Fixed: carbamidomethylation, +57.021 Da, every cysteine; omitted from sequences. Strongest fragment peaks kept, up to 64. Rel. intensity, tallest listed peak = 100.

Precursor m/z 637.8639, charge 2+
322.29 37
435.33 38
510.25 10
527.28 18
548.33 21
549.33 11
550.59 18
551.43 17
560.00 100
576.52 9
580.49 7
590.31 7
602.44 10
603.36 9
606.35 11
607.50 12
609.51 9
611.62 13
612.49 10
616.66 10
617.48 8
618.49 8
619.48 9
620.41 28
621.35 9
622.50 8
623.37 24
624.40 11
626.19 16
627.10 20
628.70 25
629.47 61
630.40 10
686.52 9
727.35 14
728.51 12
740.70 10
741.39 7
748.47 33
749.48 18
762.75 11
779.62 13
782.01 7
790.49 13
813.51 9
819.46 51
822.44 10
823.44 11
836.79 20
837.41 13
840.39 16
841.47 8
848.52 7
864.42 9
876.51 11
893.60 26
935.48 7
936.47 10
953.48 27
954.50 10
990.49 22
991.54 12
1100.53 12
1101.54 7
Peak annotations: 322.29 [y2]; 435.33 [y3]; 548.33 [y4]; 748.47 [y6]; 876.51 [y7]; 990.49 [y8]; 560.00 [y9²⁺]; 609.51 [y10²⁺]; 527.28 [b5]; 727.35 [b7]; 840.39 [b8]; 953.48 [b9]; 1100.53 [b10]; 510.25 [b5-NH3]; 822.44 [b8-H2O]; 823.44 [b8-NH3]; 935.48 [b9-H2O]; 936.47 [b9-NH3]; 628.70 [prec-H2O²⁺]; 749.48 [y6 iso1]; 841.47 [b8 iso1]; 954.50 [b9 iso1]; 991.54 [y8 iso1]
Interpretation: GVQNQLSLLFR, probability 99%
Mods: none | Calculated monoisotopic mass: 1273.7143 Da | Mass error: -0.8 ppm | Measured neutral mass: 1273.713 Da | Order not fixed by the main ion series: L6-S7

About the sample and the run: The sample analysed here came from Magallana gigas. Recorded for this sample: material: gill mitochondria; extract: phosphoprotein-enriched mitochondrial proteins. Digestion of the proteins employed trypsin. Fragment tolerance: 0.5 m/z.